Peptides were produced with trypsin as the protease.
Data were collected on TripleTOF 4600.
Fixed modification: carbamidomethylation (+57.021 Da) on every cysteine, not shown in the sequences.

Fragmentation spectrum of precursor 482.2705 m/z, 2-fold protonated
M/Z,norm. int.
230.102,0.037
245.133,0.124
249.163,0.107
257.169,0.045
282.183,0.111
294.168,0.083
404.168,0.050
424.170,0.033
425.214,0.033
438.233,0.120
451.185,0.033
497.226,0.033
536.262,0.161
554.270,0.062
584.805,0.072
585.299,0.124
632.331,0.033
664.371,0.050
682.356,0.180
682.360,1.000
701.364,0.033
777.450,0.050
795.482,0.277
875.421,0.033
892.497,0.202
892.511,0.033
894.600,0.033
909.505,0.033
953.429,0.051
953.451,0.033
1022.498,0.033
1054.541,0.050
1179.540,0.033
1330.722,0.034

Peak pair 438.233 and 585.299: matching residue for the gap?
They sit 147.066 apart, and that matches phenylalanine (F) (residue mass 147.068).

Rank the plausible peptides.
* APLPFYQK	95%

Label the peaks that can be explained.
mz,ion
892.497,y7
682.356,y5
585.299,y4
438.233,y3
282.183,b3

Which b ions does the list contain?
b3.

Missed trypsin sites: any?
Missed sites: 0.

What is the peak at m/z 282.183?
m/z 282.183 is identified as b3, representing the first 3 residues (APL), charge 1+.

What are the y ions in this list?
y3, y4, y5 and y7.